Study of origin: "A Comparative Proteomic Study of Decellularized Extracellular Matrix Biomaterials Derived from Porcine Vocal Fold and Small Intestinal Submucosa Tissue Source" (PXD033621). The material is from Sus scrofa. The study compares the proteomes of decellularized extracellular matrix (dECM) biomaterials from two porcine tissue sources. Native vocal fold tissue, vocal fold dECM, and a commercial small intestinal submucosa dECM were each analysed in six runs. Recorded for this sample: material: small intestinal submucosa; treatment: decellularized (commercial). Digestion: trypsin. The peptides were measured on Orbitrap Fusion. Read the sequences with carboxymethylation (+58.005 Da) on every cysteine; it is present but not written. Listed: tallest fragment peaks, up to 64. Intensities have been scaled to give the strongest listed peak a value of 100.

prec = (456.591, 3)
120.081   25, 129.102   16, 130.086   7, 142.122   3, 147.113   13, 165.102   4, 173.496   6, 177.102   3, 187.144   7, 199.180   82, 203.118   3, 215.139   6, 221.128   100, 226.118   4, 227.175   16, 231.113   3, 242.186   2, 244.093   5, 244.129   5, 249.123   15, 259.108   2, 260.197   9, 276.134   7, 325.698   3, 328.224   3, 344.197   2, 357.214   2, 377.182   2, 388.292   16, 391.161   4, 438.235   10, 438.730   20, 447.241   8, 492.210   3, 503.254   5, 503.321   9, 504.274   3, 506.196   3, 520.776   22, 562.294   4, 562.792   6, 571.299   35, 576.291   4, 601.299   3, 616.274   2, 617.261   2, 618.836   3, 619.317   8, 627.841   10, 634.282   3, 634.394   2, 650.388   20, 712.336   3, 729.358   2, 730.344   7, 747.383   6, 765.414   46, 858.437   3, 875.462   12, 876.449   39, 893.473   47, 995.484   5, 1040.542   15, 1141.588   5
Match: IITFQDFDKLK (99%)
PTMs: none; Formula: C65H102N14O18; Theoretical neutral mass: 1366.7497 Da; Explained intensity: 88%; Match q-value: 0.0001; Measured neutral mass: 1366.751 Da
Fragment matches:
120.081   25 <F immonium>, 129.102   16 <y1-H2O+>, 130.086   7 <y1-NH3+>, 142.122   3 <none>, 147.113   13 <y1+>, 165.102   4 <none>, 173.496   6 <none>, 177.102   3 <none>, 187.144   7 <internal IT-CO>, 199.180   82 <a2+>, 203.118   3 <none>, 215.139   6 <internal IT>, 221.128   100 <internal TF-CO>, 226.118   4 <none>, 227.175   16 <b2+>, 231.113   3 <internal TF-H2O>, 242.186   2 <y2-H2O+>, 244.093   5 <internal QD>, 244.129   5 <internal DK>, 249.123   15 <internal TF>, 259.108   2 <none>, 260.197   9 <y2+>, 276.134   7 <internal FQ>, 325.698   3 <y5++>, 328.224   3 <b3+>, 344.197   2 <none>, 357.214   2 <internal DKL>, 377.182   2 <internal TFQ>, 388.292   16 <y3+>, 391.161   4 <internal FQD>, 438.235   10 <y7-H2O++>, 438.730   20 <y7-NH3++>, 447.241   8 <y7++>, 492.210   3 <internal TFQD>, 503.254   5 <none>, 503.321   9 <y4+>, 504.274   3 <none>, 506.196   3 <none>, 520.776   22 <y8++>, 562.294   4 <y9-H2O++>, 562.792   6 <y9-H2O++ isotope>, 571.299   35 <y9++>, 576.291   4 <none>, 601.299   3 <none>, 616.274   2 <none>, 617.261   2 <none>, 618.836   3 <y10-H2O++>, 619.317   8 <none>, 627.841   10 <y10++>, 634.282   3 <none>, 634.394   2 <none>, 650.388   20 <y5+>, 712.336   3 <none>, 729.358   2 <none>, 730.344   7 <none>, 747.383   6 <none>, 765.414   46 <y6+>, 858.437   3 <none>, 875.462   12 <y7-H2O+>, 876.449   39 <y7-NH3+>, 893.473   47 <y7+>, 995.484   5 <none>, 1040.542   15 <y8+>, 1141.588   5 <y9+>